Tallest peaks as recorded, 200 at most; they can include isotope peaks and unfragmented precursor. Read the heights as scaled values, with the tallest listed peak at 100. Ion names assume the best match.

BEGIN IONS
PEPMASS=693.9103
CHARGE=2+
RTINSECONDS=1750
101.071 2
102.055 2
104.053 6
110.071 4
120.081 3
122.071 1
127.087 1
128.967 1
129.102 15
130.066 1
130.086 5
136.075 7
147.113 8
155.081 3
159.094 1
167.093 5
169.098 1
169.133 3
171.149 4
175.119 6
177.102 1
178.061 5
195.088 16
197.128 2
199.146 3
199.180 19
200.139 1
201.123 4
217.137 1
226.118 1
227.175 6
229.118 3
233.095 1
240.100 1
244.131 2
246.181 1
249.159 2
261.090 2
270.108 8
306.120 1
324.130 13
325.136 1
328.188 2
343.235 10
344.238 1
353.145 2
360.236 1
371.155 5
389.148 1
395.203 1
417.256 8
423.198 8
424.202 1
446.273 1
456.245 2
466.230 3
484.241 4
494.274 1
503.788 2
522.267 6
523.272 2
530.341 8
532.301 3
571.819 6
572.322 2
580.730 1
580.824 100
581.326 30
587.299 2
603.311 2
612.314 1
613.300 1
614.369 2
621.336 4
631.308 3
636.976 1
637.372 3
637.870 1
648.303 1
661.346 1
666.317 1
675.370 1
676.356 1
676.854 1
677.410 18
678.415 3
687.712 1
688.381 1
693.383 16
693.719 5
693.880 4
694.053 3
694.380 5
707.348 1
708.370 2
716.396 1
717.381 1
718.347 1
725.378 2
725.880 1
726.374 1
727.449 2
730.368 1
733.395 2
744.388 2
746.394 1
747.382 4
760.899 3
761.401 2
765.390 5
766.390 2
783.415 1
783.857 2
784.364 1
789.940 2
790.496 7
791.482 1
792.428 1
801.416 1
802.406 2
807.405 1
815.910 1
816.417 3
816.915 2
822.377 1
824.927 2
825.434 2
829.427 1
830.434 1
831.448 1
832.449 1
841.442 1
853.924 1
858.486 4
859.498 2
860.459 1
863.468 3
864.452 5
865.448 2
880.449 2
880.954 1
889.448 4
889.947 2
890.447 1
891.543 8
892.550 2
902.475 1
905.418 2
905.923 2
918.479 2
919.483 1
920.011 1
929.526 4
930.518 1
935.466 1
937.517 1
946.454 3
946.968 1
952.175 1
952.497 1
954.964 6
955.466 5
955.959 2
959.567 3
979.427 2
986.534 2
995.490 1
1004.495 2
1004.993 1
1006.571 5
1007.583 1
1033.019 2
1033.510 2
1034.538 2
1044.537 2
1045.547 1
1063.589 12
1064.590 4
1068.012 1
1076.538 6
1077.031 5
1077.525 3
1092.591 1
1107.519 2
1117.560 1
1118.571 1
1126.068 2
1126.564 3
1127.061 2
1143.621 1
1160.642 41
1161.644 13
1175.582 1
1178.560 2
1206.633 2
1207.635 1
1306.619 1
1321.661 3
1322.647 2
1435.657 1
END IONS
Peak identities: y1 +R (175.12) | y3 +GK (360.24) | y4 +G (417.26) | y5 +L (530.34) | y6 +F (677.41) | y7 +L (790.50) | y8 +T (891.54) | y8 2+ (446.27) | y9 +D (1006.57) | y9 2+ (503.79) | y10 +G (1063.59) | y10 2+ (532.30) | y11 +P (1160.64) | y11 2+ (580.82) | y12 2+ +I (637.37) | b2 +II (227.18) | y11-NH3 (1143.62) | y11-H2O 2+ (571.82) | a2 (199.18) | internal PG-CO (127.09) | internal PG (155.08) | internal PGD (270.11) | internal PGDT (371.16) | internal PGDTL (484.24) | internal PGDTLF (631.31) | immonium F (120.08) | y11-H2O 2+ 13C (572.32) | y11 2+ 13C (581.33) | y12 2+ 13C (637.87) | y6 13C (678.42) | y8 13C (892.55) | y10 13C (1064.59) | y11 13C (1161.64)
Interpretation: IIPGDTLFLGGKR (prob. 99%)
Formula: C64H107N17O17 | Precursor error: +2.1 ppm | Intensity explained: 45% | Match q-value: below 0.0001 | Observed mass: 1385.806 Da
Looks chimeric with: GHEVVVSGVMEQAKDNYAMLRDPVK (4+), giving y1 (147.11) | b2 (195.09) | y2 (246.18) | b3 (324.13) | y3 (343.24) | b4 (423.20) | b5 (522.27) | b6 (621.34) | b7 (708.37) | y6 (727.45) | b8 (765.39) | y7 (858.49) | b9 (864.45) | y8 (929.53) | y9 (1092.59) | y10 (1206.63) | y11 (1321.66)

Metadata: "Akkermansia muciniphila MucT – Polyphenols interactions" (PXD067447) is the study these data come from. The biological source of the sample is Akkermansia muciniphila ATCC BAA-835. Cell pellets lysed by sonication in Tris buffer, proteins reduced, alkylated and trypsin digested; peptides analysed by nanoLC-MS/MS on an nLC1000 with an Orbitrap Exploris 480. Recorded for this sample: strain: MucT (ATCC BAA-835); material: cells; medium: basal medium; treatment: vehicle control; time: 21 h. The proteins underwent trypsin digestion. The peptide ions were fragmented by HCD; the mass spectrometer was Orbitrap Exploris 480.